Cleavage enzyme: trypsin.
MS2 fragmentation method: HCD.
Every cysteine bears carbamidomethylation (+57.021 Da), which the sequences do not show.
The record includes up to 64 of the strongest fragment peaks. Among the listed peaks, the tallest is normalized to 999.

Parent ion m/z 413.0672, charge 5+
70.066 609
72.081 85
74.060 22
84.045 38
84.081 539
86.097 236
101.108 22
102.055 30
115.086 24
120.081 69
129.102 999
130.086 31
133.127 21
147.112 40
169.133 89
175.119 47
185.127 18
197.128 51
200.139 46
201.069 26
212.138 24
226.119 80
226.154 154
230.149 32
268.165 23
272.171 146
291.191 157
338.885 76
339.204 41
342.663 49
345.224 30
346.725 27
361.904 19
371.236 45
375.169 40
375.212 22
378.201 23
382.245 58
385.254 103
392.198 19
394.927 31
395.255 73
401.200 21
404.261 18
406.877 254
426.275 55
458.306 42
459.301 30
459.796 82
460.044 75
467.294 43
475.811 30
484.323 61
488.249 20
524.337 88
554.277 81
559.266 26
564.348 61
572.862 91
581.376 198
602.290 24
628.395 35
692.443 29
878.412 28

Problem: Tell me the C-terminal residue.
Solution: It is arginine (R).

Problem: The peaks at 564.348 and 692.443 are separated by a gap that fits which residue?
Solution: The difference is 128.095, which corresponds to lysine (K), residue mass 128.095.

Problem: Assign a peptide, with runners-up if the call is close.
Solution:
1. PKPQLKPKPPVAAKPVIPR	99%

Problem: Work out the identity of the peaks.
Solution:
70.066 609 imm(P)
72.081 85 imm(V)
74.060 22 unknown
84.045 38 imm(Q-NH3)
84.081 539 imm(K-NH3)
86.097 236 imm(L/I)
101.108 22 imm(K)
102.055 30 unknown
115.086 24 unknown
120.081 69 unknown
129.102 999 unknown
130.086 31 unknown
133.127 21 unknown
147.112 40 unknown
169.133 89 internal PV-CO
175.119 47 y1
185.127 18 unknown
197.128 51 internal PV
200.139 46 internal AK
201.069 26 unknown
212.138 24 unknown
226.119 80 internal PQ
226.154 154 b2
230.149 32 unknown
268.165 23 internal PVA
272.171 146 y2
291.191 157 y5 2+
338.885 76 b9 3+
339.204 41 internal PQL
342.663 49 unknown
345.224 30 unknown
346.725 27 b6 2+
361.904 19 unknown
371.236 45 b10 3+
375.169 40 unknown
375.212 22 unknown
378.201 23 unknown
382.245 58 y11 3+
385.254 103 y3
392.198 19 unknown
394.927 31 unknown
395.255 73 b7 2+
401.200 21 unknown
404.261 18 b11 3+
406.877 254 unknown
426.275 55 y8 2+
458.306 42 unknown
459.301 30 b8 2+
459.796 82 unknown
460.044 75 unknown
467.294 43 y4-NH3
475.811 30 y9 2+
484.323 61 y4
488.249 20 unknown
524.337 88 y10 2+
554.277 81 unknown
559.266 26 unknown
564.348 61 b5
572.862 91 y11 2+
581.376 198 y5
602.290 24 unknown
628.395 35 y12-NH3 2+
692.443 29 b6
878.412 28 unknown